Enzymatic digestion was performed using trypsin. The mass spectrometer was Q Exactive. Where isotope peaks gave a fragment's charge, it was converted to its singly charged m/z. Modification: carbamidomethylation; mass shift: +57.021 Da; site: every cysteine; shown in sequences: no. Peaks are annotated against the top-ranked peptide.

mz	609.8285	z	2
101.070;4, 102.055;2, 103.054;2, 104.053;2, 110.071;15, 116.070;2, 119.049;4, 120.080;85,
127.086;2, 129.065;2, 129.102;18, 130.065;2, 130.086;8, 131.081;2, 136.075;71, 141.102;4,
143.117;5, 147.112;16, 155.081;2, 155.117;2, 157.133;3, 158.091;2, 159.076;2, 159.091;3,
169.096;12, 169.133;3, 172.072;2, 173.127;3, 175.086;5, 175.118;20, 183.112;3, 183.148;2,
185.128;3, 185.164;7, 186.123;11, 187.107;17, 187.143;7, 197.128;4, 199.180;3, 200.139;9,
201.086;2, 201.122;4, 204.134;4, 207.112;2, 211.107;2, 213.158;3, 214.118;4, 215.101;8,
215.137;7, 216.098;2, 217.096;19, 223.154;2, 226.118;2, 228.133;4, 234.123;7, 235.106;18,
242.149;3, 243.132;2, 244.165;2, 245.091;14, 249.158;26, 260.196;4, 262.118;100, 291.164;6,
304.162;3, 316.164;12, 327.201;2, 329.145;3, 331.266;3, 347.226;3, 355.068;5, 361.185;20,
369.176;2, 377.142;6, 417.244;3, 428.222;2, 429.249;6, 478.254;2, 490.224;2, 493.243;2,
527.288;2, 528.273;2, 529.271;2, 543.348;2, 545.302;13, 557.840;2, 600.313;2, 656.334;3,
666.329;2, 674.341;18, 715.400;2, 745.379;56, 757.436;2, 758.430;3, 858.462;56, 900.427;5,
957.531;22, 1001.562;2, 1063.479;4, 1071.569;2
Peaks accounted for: 175.118 -> y1 +R; 304.162 -> y2 +E; 417.244 -> y3 +L; 745.379 -> y6 +AEQ; 858.462 -> y7 +L; 957.531 -> y8 +V; 1071.569 -> y9 +N; 262.118 -> b2 +FN; 361.185 -> b3 +V; 545.302 -> b5 +LA; 674.341 -> b6 +E; 158.091 -> y1-NH3; 245.091 -> b2-NH3; 527.288 -> b5-H2O; 528.273 -> b5-NH3; 656.334 -> b6-H2O; 234.123 -> a2; 157.133 -> internal LA-CO; 185.128 -> internal LA; 185.164 -> internal VL-CO; 186.123 -> internal NV-CO; 201.086 -> internal AE; 213.158 -> internal VL; 214.118 -> internal NV; 215.137 -> internal LE-CO; 242.149 -> internal QL; 243.132 -> internal LE; 327.201 -> internal NVL; 329.145 -> internal AEQ; 101.070 -> immonium Q; 102.055 -> immonium E; 120.080 -> immonium F
Potential peptides: {"FNVLAEQLER": "confident, 99%"}
Modified residues: none
Molecular formula: C54H87N15O17
Theoretical neutral mass: 1217.6404 Da
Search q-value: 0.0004
Measured neutral mass: 1217.642 Da
Stretches of unproven order: none